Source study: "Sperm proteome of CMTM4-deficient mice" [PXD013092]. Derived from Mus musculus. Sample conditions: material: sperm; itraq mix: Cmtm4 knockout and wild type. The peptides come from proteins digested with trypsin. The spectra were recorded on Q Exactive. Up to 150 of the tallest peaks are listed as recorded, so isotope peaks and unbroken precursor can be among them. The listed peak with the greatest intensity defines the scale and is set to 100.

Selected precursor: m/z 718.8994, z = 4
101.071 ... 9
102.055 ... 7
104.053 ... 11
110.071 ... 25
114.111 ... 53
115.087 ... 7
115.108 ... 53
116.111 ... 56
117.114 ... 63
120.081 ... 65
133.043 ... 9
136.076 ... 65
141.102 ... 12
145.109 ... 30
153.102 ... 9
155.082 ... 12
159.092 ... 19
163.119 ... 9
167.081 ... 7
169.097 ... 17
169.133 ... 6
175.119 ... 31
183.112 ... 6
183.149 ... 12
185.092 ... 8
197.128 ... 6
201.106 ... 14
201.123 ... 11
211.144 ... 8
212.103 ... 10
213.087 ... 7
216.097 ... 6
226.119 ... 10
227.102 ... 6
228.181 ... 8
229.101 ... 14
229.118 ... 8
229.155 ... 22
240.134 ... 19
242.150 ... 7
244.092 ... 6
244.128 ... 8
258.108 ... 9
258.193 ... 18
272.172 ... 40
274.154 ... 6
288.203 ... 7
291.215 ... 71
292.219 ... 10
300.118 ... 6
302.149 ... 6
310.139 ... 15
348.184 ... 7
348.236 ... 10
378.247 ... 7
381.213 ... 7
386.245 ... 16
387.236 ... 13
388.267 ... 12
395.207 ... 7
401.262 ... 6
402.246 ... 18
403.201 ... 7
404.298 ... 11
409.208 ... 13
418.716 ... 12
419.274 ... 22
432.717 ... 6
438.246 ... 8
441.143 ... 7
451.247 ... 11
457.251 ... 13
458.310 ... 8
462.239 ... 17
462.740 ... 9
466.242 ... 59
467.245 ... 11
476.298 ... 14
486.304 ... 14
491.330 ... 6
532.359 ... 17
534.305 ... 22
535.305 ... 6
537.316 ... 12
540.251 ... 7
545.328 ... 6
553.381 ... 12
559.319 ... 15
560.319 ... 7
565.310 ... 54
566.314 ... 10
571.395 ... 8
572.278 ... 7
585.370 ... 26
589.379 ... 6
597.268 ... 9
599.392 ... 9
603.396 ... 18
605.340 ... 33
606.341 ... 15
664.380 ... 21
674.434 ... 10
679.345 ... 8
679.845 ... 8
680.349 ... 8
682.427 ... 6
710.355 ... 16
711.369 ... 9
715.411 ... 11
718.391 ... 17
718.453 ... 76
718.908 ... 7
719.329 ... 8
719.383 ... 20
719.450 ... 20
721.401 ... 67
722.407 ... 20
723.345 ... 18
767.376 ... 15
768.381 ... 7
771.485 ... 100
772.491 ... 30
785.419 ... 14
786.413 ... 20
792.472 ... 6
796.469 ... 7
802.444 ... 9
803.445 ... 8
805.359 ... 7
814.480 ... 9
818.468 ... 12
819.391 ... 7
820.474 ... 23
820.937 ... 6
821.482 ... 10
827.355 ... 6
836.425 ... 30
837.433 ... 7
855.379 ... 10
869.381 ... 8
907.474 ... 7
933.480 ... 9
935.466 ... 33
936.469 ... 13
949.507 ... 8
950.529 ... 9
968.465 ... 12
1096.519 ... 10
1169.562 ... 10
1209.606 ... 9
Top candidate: [iTRAQ4plex]-SYAVVGVPPDVMGIGPAYAIPAALQK[iTRAQ4plex] [0.90]
PTMs: an iTRAQ 4-plex tag on the N-terminus and an iTRAQ 4-plex tag on K26
Chemical formula: C128[13C]6H214N30[15N]2O35S
Theoretical neutral mass: 2871.5812 Da
Precursor error: -4.4 ppm
Explained intensity: 43%
Backbone bonds with an ion: 12 of 25
Observed mass: 2871.568 Da
Order taken from the database: S1-Y2, P8-I20
Interpreted peaks: immonium Q 101.071 | immonium M 104.053 | reporter 114.111 | reporter 115.108 | reporter 116.111 | reporter 117.114 | immonium Y 136.076 | tag ion 145.109 | internal GPA 226.119 | internal PAA 240.134 | y1 291.215 | y1 isotope 292.219 | internal PPD 310.139 | y6(2+) 386.245 | b2 395.207 | y2-H2O 401.262 | y2-NH3 402.246 | internal PAYA 403.201 | internal VPPD 409.208 | y2 419.274 | a3 438.246 | b3 466.242 | b3 isotope 467.245 | y3 532.359 | a4 537.316 | internal PPDVM 540.251 | b4 565.310 | b4 isotope 566.314 | internal PPDVMG 597.268 | y4 603.396 | b5 664.380 | y5 674.434 | prec(4+) 718.908 | b6 721.401 | b6 isotope 722.407 | y6 771.485 | y6 isotope 772.491 | a7 792.472 | b7 820.474 | b7 isotope 821.482